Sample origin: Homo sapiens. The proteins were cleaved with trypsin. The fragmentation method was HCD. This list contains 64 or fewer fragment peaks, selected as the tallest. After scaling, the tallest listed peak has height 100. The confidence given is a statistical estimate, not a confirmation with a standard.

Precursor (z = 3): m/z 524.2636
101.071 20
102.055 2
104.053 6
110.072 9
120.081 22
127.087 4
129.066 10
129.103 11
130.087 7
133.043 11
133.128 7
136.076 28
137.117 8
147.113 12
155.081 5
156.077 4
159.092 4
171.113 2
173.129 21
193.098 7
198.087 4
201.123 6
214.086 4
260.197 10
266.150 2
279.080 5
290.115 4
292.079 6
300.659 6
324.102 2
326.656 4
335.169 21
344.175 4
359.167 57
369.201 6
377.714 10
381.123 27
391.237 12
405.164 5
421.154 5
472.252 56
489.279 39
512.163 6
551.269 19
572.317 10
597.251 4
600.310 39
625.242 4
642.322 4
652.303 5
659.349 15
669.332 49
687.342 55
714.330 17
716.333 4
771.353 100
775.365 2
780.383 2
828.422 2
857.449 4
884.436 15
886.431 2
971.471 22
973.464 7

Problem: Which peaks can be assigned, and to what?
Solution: 147.11 is y_1 +K; 260.20 is y_2 +L; 391.24 is y_3 +M; 551.27 is y_4 +C[+57.0215]; 714.33 is y_5 +Y; 771.35 is y_6 +G; 884.44 is y_7 +L; 971.47 is y_8 +S; 359.17 is b_3 +RSD; 472.25 is b_4 +L; 600.31 is b_5 +Q; 300.66 is b_5^2; 687.34 is b_6 +S; 344.18 is b_6^2; 857.45 is b_8 +LG; 129.10 is y_1-H2O; 130.09 is y_1-NH3; 669.33 is b_6-H2O; 335.17 is b_6-H2O^2; 572.32 is a_5; 659.35 is a_6; 171.11 is int LG; 173.13 is int SL-CO; 201.12 is int SL; 292.08 is int C[+57.0215]M; 324.10 is int YC[+57.0215]; 381.12 is int GYC[+57.0215]; 405.16 is int C[+57.0215]ML; 512.16 is int GYC[+57.0215]M; 101.07 is immonium Q; 104.05 is immonium M; 133.04 is immonium C(cam); 136.08 is immonium Y

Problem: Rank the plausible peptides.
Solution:
  RSDLQSLGYC[+57.0215]MLK (confident)

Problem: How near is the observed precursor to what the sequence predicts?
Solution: Since the calculated m/z is 524.2621, the error works out to +2.9 ppm.

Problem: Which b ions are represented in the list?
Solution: b3, b4, b5, b6 and b8.

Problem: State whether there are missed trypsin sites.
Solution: Yes: after R1 (1 in all).

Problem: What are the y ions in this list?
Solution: y1, y2, y3, y4, y5, y6, y7 and y8.